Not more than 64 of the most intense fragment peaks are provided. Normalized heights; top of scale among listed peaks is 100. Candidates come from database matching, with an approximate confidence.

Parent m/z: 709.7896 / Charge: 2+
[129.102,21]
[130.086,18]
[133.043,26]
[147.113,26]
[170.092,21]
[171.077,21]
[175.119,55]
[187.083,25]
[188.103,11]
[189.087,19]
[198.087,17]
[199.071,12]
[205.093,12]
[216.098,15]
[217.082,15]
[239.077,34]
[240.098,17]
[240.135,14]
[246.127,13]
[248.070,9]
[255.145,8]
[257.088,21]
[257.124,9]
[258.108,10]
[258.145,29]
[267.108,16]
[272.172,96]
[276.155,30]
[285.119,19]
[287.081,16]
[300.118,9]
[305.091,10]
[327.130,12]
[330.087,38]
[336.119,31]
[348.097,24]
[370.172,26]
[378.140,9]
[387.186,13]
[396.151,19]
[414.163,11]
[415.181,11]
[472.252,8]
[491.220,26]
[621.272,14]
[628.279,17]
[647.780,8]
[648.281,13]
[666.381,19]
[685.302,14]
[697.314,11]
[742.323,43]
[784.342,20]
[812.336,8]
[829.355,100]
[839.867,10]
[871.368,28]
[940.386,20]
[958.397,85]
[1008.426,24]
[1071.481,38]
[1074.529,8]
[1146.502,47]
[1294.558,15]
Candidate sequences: {"[Carbamyl]-GSC[Carbamidomethyl]LESGGHSNDR": 0.99}
Elemental formula: C52H83N21O24S | Calculated monoisotopic mass: 1417.5641 Da | Precursor mass error: +0.4 ppm | Intensity explained: 35% | Backbone bonds with an ion: 8 of 12 | From protein: Uncharacterized protein FLJ45252 (Q6ZSR9) | Protein positions: 249-261 | Neutral mass: 1417.565 Da | Order taken from the database: G1-C3, S10-D12
Annotation: Imm-C(cam) (133.043); y1 (175.119); b3-18 (330.087); b3 (348.097); internal-LESG (387.186); y8^2 (415.181); y4 (491.220); y5 (628.279); y6 (685.302); y7 (742.323); y8 (829.355); y9-18 (940.386); y9 (958.397); y10 (1071.481)

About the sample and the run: Origin (species): Homo sapiens. The sample: clinical group: histologically normal; time: adult; material: monocytes; extract: basic reversed-phase peptide fractionation; method: basic reversed-phase fractionation, LTQ Orbitrap Elite; fraction: 05. Proteins were subjected to digestion with trypsin. How were the ions fragmented? By HCD.